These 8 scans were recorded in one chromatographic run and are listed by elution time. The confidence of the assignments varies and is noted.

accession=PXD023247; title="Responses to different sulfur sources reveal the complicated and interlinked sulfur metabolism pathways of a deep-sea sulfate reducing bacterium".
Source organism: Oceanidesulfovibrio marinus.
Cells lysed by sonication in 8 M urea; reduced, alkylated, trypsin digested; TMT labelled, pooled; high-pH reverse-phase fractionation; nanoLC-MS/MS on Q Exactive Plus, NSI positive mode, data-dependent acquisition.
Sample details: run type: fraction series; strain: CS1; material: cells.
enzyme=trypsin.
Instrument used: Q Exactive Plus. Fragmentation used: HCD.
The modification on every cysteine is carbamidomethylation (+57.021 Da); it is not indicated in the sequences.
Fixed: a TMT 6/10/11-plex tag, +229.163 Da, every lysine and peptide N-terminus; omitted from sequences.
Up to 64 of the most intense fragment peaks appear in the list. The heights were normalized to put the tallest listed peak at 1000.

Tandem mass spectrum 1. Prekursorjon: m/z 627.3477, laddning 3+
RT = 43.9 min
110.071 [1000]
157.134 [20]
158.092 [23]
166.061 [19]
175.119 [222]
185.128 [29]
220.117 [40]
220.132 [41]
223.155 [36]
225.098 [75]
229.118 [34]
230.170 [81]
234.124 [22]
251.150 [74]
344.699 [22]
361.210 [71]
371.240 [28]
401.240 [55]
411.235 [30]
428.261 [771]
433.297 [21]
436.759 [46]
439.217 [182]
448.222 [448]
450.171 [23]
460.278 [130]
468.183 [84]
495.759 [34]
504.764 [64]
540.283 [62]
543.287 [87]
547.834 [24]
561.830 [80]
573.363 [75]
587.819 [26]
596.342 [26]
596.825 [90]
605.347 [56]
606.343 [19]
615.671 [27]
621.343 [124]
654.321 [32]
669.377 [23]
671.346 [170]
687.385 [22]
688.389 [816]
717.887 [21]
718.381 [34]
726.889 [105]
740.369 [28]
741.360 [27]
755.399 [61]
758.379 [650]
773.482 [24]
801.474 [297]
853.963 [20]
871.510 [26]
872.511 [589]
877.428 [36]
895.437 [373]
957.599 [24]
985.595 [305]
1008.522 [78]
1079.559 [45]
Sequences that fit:
#1 MVLDIALHSQDGPVR | almost certain, 99%
Chemical formula: C79[13C]4H139N22[15N]O24S | Calculated mass: 1879.0189 Da | Organism: Oceanidesulfovibrio marinus | Order not fixed by the main ion series: P13-V14
Explained peaks: 175.119 = y1 +R | 371.240 = y3 +PV | 428.261 = y4 +G | 543.287 = y5 +D | 671.346 = y6 +Q | 758.379 = y7 +S | 895.437 = y8 +H | 448.222 = y8++ | 1008.522 = y9 +L | 504.764 = y9++ | 1079.559 = y10 +A | 540.283 = y10++ | 596.825 = y11++ +I | 361.210 = b1 +M | 460.278 = b2 +V | 573.363 = b3 +L | 688.389 = b4 +D | 801.474 = b5 +I | 872.511 = b6 +A | 985.595 = b7 +L | 561.830 = b8++ +H | 605.347 = b9++ +S | 669.377 = b10++ +Q | 726.889 = b11++ +D | 755.399 = b12++ +G | 158.092 = y1-NH3 | 411.235 = y4-NH3 | 654.321 = y6-NH3 | 740.369 = y7-H2O | 877.428 = y8-H2O | 439.217 = y8-H2O++ | 495.759 = y9-H2O++ | 587.819 = y11-H2O++ | 596.342 = b9-H2O++ | 717.887 = b11-H2O++ | 718.381 = b11-NH3++ | 773.482 = a5 | 957.599 = a7 | 621.343 = precursor-H2O+++ | 157.134 = internal-IA-CO | 185.128 = internal-IA | 223.155 = internal-LH-CO | 225.098 = internal-HS | 229.118 = internal-LD | 251.150 = internal-LH | 468.183 = internal-HSQD | 110.071 = imm H | 230.170 = intact tag

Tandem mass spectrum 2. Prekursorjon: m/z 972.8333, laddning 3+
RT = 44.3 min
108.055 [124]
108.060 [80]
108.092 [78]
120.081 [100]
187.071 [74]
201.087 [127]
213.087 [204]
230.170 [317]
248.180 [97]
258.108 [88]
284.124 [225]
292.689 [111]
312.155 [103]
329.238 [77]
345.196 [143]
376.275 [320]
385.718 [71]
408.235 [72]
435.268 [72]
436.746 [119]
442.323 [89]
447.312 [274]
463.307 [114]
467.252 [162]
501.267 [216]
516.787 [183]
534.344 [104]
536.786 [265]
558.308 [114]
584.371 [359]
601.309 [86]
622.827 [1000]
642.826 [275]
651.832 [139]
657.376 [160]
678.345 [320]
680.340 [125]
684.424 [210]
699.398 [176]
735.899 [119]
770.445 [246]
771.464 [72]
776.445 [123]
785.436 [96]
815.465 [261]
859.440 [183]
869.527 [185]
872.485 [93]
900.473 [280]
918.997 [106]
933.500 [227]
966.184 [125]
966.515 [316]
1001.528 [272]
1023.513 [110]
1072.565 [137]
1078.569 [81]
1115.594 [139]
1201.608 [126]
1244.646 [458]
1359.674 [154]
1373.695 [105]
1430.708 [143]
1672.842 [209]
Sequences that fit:
#1 VLNQMGEAETALADPDVYADHAK | almost certain, 99%
Chemical formula: C121[13C]8H204N30[15N]2O42S | Calculated mass: 2915.4741 Da | Organism: Oceanidesulfovibrio marinus | Order not fixed by the main ion series: N3-Q4, T10-A11, P15-D16
Explained peaks: 376.275 = y1 +K | 447.312 = y2 +A | 584.371 = y3 +H | 292.689 = y3++ | 699.398 = y4 +D | 385.718 = y5++ +A | 933.500 = y6 +Y | 467.252 = y6++ | 516.787 = y7++ +V | 1244.646 = y9 +PD | 622.827 = y9++ | 1359.674 = y10 +D | 680.340 = y10++ | 1430.708 = y11 +A | 329.238 = b1 +V | 442.323 = b2 +L | 684.424 = b4 +NQ | 815.465 = b5 +M | 872.485 = b6 +G | 1001.528 = b7 +E | 1072.565 = b8 +A | 1201.608 = b9 +E | 1373.695 = b11 +TA | 1672.842 = b14 +LAD | 187.071 = internal-GE | 201.087 = internal-EA | 213.087 = internal-DP | 258.108 = internal-GEA | 284.124 = internal-ADP | 312.155 = internal-PDV | 230.170 = intact tag

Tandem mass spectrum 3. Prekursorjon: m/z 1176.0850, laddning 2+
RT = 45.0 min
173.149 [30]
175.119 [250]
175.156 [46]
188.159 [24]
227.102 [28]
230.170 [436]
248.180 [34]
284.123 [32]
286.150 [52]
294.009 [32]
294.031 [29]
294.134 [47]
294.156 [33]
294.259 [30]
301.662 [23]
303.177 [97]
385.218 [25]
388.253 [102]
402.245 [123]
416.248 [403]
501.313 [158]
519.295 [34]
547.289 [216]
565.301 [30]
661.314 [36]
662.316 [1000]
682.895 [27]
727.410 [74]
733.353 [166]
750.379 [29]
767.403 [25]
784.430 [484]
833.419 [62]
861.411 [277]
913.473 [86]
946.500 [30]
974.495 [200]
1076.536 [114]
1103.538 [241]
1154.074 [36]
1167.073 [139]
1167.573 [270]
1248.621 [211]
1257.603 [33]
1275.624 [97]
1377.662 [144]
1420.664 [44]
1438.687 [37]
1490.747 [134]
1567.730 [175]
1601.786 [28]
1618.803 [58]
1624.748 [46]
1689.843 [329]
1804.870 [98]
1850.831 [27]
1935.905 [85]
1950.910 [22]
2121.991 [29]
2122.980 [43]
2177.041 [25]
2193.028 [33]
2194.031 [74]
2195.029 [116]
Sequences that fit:
#1 WMDAQLEATYEGPEVVQR | almost certain, 99%
Chemical formula: C101[13C]4H160N25[15N]O33S | Calculated mass: 2350.1466 Da | Order not fixed by the main ion series: A8-T9, P13-E14
Explained peaks: 175.119 = y1 +R | 303.177 = y2 +Q | 402.245 = y3 +V | 501.313 = y4 +V | 727.410 = y6 +PE | 784.430 = y7 +G | 913.473 = y8 +E | 1076.536 = y9 +Y | 1248.621 = y11 +AT | 1377.662 = y12 +E | 1490.747 = y13 +L | 1618.803 = y14 +Q | 1689.843 = y15 +A | 1804.870 = y16 +D | 1935.905 = y17 +M | 416.248 = b1 +W | 547.289 = b2 +M | 662.316 = b3 +D | 733.353 = b4 +A | 861.411 = b5 +Q | 974.495 = b6 +L | 1103.538 = b7 +E | 1275.624 = b9 +AT | 1438.687 = b10 +Y | 1567.730 = b11 +E | 1624.748 = b12 +G | 1850.831 = b14 +PE | 2177.041 = b17 +VVQ | 286.150 = y2-NH3 | 385.218 = y3-NH3 | 767.403 = y7-NH3 | 1601.786 = y14-NH3 | 1257.603 = b9-H2O | 1420.664 = b10-H2O | 388.253 = a1 | 519.295 = a2 | 833.419 = a5 | 946.500 = a6 | 1167.073 = precursor-H2O++ | 1167.573 = precursor-NH3++ | 227.102 = internal-PE | 284.123 = internal-EGP | 230.170 = intact tag

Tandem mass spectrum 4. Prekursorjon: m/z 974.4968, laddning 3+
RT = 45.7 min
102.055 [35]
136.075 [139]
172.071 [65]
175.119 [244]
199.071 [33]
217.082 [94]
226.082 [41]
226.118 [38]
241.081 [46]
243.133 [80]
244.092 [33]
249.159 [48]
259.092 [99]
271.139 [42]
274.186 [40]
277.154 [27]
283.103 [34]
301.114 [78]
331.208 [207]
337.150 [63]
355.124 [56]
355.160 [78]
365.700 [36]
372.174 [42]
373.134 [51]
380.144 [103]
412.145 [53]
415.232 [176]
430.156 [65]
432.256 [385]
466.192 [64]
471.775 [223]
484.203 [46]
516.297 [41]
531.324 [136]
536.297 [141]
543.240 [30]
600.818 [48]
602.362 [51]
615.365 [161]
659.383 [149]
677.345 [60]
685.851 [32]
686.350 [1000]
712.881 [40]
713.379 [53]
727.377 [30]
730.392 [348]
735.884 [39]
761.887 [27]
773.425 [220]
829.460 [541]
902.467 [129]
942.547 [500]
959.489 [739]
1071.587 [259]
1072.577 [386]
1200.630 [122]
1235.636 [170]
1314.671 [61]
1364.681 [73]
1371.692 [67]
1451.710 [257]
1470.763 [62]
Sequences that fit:
#1 ANTVDVIEENGVSEYLGENGAVTGVR | almost certain, 99%
Chemical formula: C121[13C]4H202N33[15N]O46 | Calculated mass: 2920.4617 Da | Order not fixed by the main ion series: A1-T3
Explained peaks: 175.119 = y1 +R | 274.186 = y2 +V | 331.208 = y3 +G | 432.256 = y4 +T | 531.324 = y5 +V | 602.362 = y6 +A | 659.383 = y7 +G | 773.425 = y8 +N | 902.467 = y9 +E | 959.489 = y10 +G | 1072.577 = y11 +L | 1235.636 = y12 +Y | 1364.681 = y13 +E | 1451.710 = y14 +S | 516.297 = b3 +ANT | 615.365 = b4 +V | 730.392 = b5 +D | 829.460 = b6 +V | 942.547 = b7 +I | 1071.587 = b8 +E | 1200.630 = b9 +E | 1314.671 = b10 +N | 1371.692 = b11 +G | 1470.763 = b12 +V | 415.232 = y4-NH3 | 172.071 = internal-NG | 199.071 = internal-SE-H2O | 217.082 = internal-SE | 226.082 = internal-EN-H2O | 241.081 = internal-EE-H2O | 243.133 = internal-IE | 244.092 = internal-EN | 249.159 = internal-YL-CO | 259.092 = internal-EE | 271.139 = internal-NGV | 277.154 = internal-YL | 283.103 = internal-ENG-H2O | 301.114 = internal-ENG | 355.124 = internal-EEN-H2O | 372.174 = internal-IEE | 373.134 = internal-EEN | 380.144 = internal-SEY | 430.156 = internal-EENG | 102.055 = imm E | 136.075 = imm Y

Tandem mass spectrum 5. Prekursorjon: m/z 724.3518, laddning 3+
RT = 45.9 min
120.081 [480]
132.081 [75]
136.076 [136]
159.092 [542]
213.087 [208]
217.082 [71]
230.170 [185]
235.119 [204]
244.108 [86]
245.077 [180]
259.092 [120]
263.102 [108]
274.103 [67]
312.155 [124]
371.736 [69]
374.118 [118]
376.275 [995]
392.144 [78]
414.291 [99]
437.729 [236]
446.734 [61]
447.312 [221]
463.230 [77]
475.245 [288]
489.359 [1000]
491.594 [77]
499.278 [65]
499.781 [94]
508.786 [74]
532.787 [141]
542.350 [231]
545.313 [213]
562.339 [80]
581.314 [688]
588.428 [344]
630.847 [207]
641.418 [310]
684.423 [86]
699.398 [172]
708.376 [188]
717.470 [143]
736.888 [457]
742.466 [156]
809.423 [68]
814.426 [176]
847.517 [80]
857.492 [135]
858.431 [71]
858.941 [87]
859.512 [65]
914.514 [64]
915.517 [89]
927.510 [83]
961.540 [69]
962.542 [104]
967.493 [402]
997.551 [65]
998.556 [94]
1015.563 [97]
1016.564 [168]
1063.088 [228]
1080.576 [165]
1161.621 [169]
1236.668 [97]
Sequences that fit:
#1 VNIAGVSLQDFCSTCDR | about even, 60%
Explained peaks: 684.423 = b5 | 217.082 = y3-NH3++ | 120.081 = imm F | 230.170 = intact tag
Likely co-fragmented peptide: DSIYTTGLVGWPDVPHIDHDAK [z=4] - 376.275 = y1 | 447.312 = y2 | 545.313 = b3 | 562.339 = y3 | 699.398 = y4 | 708.376 = b4 | 809.423 = b5 | 814.426 = y5 | 927.510 = y6 | 967.493 = b7 | 1080.576 = b8 | 1161.621 = y8 | 1236.668 = b10

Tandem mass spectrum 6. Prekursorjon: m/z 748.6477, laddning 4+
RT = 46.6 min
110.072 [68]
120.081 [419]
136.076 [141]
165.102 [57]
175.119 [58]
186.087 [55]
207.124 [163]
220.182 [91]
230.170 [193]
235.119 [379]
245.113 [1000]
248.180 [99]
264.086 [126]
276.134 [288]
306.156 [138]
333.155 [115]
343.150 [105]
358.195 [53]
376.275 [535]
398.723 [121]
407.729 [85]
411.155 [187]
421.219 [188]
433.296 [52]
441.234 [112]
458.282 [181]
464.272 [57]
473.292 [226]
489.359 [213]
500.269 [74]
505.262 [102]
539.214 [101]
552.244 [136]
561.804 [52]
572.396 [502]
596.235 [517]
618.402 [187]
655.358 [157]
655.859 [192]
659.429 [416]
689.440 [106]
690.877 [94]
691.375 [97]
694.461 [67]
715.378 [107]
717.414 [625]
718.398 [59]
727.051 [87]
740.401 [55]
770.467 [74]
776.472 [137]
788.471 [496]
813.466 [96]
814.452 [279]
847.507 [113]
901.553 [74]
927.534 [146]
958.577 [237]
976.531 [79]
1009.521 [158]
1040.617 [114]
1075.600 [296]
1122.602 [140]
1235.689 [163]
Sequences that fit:
#1 GTPETVILGM[Oxidation]DESAGGDGIVASAEIK | highly likely, 90%
Chemical formula: C122[13C]8H217N29[15N]2O46S | Calculated mass: 2990.5524 Da | Order not fixed by the main ion series: G1-T5, G9-V20
Explained peaks: 376.275 = y1 +K | 489.359 = y2 +I | 618.402 = y3 +E | 689.440 = y4 +A | 776.472 = y5 +S | 847.507 = y6 +A | 715.378 = b5 | 814.452 = b6 +V | 927.534 = b7 +I | 1040.617 = b8 +L | 230.170 = intact tag

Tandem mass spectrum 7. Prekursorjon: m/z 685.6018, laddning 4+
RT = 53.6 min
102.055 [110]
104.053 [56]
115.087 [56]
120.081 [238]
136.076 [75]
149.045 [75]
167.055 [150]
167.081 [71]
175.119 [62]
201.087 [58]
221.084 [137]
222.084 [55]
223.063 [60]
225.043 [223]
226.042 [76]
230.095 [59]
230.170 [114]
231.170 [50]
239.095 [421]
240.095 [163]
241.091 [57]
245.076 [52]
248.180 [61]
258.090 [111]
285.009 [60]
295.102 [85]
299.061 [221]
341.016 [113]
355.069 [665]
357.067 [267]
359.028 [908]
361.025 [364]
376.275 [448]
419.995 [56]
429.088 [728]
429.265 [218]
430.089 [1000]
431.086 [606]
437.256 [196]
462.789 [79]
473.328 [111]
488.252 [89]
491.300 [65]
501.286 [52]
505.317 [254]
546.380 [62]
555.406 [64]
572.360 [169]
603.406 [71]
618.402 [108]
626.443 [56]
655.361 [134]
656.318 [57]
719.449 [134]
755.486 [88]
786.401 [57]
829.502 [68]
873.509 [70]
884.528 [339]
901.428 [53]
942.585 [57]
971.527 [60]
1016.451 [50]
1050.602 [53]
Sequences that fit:
#1 AQPEMDDEEAGLASSFLTLEK | highly likely, 90%
Chemical formula: C113[13C]8H193N25[15N]2O42S | Calculated mass: 2738.3726 Da | Organism: Oceanidesulfovibrio marinus | Order not fixed by the main ion series: A1-Q2, P3-E4, E8-L17
Explained peaks: 376.275 = y1 +K | 505.317 = y2 +E | 618.402 = y3 +L | 719.449 = y4 +T | 429.265 = b2 +AQ | 655.361 = b4 +PE | 786.401 = b5 +M | 901.428 = b6 +D | 1016.451 = b7 +D | 102.055 = imm E | 104.053 = imm M | 120.081 = imm F | 230.170 = intact tag

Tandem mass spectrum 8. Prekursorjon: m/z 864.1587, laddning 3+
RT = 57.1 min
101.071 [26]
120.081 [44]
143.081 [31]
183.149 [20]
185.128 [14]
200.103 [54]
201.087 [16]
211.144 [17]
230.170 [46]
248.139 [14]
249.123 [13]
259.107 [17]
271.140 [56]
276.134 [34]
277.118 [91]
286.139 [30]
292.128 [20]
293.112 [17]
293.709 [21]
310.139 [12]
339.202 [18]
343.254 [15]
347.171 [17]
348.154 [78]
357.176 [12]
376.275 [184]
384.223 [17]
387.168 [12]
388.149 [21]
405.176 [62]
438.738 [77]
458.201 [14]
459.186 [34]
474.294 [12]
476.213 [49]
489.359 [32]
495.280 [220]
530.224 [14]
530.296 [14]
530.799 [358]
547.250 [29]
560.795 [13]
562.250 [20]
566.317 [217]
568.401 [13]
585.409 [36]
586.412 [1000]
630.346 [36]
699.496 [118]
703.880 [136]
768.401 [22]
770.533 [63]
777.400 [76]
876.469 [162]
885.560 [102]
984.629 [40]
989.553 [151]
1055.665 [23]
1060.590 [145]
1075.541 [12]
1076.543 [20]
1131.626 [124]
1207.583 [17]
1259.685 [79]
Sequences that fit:
#1 IMTSDVLAAQFEAVDAIPLK | almost certain, 99%
Chemical formula: C112[13C]8H198N24[15N]2O34S | Calculated mass: 2589.4494 Da | Organism: Oceanidesulfovibrio marinus | Order not fixed by the main ion series: T3-D5, F11-E12
Explained peaks: 376.275 = y1 +K | 489.359 = y2 +L | 586.412 = y3 +P | 293.709 = y3++ | 699.496 = y4 +I | 770.533 = y5 +A | 885.560 = y6 +D | 984.629 = y7 +V | 1055.665 = y8 +A | 343.254 = b1 +I | 474.294 = b2 +M | 777.400 = b5 +TSD | 876.469 = b6 +V | 989.553 = b7 +L | 1060.590 = b8 +A | 1131.626 = b9 +A | 1259.685 = b10 +Q | 568.401 = y3-H2O | 143.081 = internal-AA | 183.149 = internal-IP-CO | 185.128 = internal-LA | 200.103 = internal-AQ | 201.087 = internal-EA | 211.144 = internal-IP | 248.139 = internal-QF-CO | 249.123 = internal-FE-CO | 259.107 = internal-FE-H2O | 271.140 = internal-AAQ | 276.134 = internal-QF | 277.118 = internal-FE | 286.139 = internal-AVD | 347.171 = internal-AQF | 348.154 = internal-FEA | 357.176 = internal-AVDA | 384.223 = internal-LAAQ | 387.168 = internal-QFE-H2O | 405.176 = internal-QFE | 476.213 = internal-AQFE | 101.071 = imm Q | 120.081 = imm F | 230.170 = intact tag